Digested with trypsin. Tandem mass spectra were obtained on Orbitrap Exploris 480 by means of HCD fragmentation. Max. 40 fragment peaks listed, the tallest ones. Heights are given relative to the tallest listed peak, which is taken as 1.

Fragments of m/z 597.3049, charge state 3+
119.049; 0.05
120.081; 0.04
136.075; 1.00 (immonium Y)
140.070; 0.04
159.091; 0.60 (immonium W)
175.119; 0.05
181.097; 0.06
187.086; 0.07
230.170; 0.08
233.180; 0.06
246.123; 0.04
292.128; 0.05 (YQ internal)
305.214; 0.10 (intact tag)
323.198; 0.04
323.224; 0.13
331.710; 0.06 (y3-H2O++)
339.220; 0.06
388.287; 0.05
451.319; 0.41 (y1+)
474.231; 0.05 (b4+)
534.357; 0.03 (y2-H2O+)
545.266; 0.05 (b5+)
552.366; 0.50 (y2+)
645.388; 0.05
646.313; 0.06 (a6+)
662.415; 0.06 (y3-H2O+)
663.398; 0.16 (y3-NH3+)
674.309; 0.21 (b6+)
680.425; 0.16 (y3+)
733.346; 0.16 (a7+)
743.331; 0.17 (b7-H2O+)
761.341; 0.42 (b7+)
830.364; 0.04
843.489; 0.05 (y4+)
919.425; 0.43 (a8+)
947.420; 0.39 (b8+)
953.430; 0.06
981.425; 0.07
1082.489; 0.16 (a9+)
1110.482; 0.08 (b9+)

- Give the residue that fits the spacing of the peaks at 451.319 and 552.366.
  Between the peaks lies a gap of 101.047, matching threonine (T), for which the residue mass is 101.048.

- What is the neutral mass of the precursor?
  Multiplying (m/z − 1.00728) by 3 gives a neutral mass of 1788.893 Da.

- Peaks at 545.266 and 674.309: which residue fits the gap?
  The gap equals 129.043 and corresponds to glutamate (E), which has a residue mass of 129.043.

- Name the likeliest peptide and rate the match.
  SRTEAESWYQTK(+304.21) (confidence 0.99)

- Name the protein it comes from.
  Keratin, type II cytoskeletal 5 (KRT5, P13647), residues 353 to 364.

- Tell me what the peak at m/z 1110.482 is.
  That peak, m/z 1110.482, is b9+: the first 9 residues (SRTEAESWY), charge 1+.